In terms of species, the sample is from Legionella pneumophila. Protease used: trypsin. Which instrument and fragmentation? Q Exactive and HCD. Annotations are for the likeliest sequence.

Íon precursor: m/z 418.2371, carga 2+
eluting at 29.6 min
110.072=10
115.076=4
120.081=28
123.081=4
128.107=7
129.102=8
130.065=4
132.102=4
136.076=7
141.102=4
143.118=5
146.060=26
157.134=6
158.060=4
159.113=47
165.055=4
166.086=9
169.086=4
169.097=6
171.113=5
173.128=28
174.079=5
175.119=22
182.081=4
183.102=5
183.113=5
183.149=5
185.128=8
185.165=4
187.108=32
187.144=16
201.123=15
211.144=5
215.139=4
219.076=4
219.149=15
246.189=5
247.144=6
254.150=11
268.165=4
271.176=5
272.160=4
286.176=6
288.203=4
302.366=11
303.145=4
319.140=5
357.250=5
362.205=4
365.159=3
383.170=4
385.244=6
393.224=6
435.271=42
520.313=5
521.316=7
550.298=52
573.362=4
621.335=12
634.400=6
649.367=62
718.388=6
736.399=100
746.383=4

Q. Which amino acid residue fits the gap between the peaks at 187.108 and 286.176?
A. The residue mass of valine (V) is 99.068, which matches the gap of 99.068.

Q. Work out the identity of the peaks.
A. 175.119 (y1 +R) | 288.203 (y2 +L) | 435.271 (y3 +F) | 550.298 (y4 +D) | 649.367 (y5 +V) | 736.399 (y6 +S) | 187.108 (b2 +VS) | 286.176 (b3 +V) | 271.176 (y2-17) | 718.388 (y6-18) | 169.097 (b2-18) | 268.165 (b3-18) | 159.113 (a2) | 120.081 (immonium F)

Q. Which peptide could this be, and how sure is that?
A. VSVDFLR
Reliability: very strong

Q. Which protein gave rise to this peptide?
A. ABC transporter ATP-binding protein (O6C86_17340, A0AAP3HH52), residues 142 to 148; it is shared, with other genes numbering 7.

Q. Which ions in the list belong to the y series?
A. y1, y2, y3, y4, y5 and y6.